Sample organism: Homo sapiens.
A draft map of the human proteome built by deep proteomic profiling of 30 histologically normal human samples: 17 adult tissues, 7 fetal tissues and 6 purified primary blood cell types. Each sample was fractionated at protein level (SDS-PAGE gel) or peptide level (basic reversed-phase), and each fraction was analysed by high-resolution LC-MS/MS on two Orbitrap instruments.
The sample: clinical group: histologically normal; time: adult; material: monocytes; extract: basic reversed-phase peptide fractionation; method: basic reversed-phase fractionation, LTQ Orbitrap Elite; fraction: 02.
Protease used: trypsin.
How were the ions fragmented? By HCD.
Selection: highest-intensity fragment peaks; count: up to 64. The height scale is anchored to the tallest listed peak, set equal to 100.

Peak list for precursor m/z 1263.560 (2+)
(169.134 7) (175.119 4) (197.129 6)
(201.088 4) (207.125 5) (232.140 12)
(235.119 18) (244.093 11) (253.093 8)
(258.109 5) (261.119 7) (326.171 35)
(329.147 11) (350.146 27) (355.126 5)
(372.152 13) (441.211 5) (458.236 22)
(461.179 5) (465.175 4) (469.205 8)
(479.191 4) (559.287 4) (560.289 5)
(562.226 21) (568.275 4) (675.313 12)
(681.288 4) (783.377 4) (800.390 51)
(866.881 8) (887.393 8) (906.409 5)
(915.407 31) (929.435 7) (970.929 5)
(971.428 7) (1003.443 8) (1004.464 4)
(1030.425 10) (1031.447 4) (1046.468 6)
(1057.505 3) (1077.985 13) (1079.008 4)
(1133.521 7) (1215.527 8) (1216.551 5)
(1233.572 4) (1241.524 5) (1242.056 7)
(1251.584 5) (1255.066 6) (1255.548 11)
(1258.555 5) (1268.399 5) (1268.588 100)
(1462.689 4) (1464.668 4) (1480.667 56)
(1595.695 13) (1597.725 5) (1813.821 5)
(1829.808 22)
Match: (+43.01)-AEQPVEPHDPDPNQEPGSTPEGR (near certain)
PTMs: carbamylation on the N-terminus; Elemental formula: C104H156N32O42; Monoisotopic mass: 2525.1055 Da; Protein match: Ras-related protein Rab-44 (RAB44, Q7Z6P3); Neutral mass: 2525.105 Da; Order not shown by the fragments: A1-E2, P10-D11, P12-Q14, P16-S18, P20-E21
What each peak is:
y_1 175.119
y_2 232.140
y_4 458.236
y_5 559.287
y_8 800.390
y_9 929.435
y_12 1268.588
y_14 1480.667
y_15 1595.695
y_16^2+ 866.881
y_17 1829.808
y_17^2+ 915.407
y_20^2+ 1077.985
b_2 244.093
b_3 372.152
b_4 469.205
b_5 568.275
y_4-NH3 441.211
y_17-H2O^2+ 906.409
y_18-H2O^2+ 970.929
b_3-NH3 355.126
int(PV-CO) 169.134
int(PV) 197.129
int(PH-CO) 207.125
int(PH) 235.119
int(HD) 253.093
int(EQ) 258.109
int(PVE) 326.171
int(PHD) 350.146
int(HDPD) 465.175
int(EPHD) 479.191
int(PHDPD) 562.226
int(PVEPHD) 675.313
int(PDPNQE) 681.288
y_18-H2O^2+ M+1 971.428